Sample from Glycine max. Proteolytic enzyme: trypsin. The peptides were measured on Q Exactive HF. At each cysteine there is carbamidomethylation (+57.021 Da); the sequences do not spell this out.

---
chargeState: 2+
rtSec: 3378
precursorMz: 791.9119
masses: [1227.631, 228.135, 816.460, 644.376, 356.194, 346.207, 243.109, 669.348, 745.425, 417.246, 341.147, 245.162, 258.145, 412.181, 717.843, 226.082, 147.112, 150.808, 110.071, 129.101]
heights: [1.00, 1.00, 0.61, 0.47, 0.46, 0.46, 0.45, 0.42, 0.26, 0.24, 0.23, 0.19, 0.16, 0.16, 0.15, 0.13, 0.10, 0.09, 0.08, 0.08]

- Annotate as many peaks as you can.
  147.112 -> y1 +K | 346.207 -> y3 +AQ | 417.246 -> y4 +A | 644.376 -> y7 +GGL | 745.425 -> y8 +T | 816.460 -> y9 +A | 1227.631 -> y13 | 228.135 -> b2 +IN | 356.194 -> b3 +Q | 129.101 -> y1-H2O | 258.145 -> y2-NH3 | 669.348 -> y14-H2O++ | 243.109 -> internal NQ | 341.147 -> internal QPD | 412.181 -> internal PDQA

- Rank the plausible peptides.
  INQPDQAATGGLAAQK [0.99]

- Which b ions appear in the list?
  b2 and b3.

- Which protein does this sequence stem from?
  Uncharacterized protein (LOC100786439, A0A0R0L273), residues 195 to 210.

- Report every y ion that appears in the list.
  y1, y3, y4, y7, y8, y9 and y13.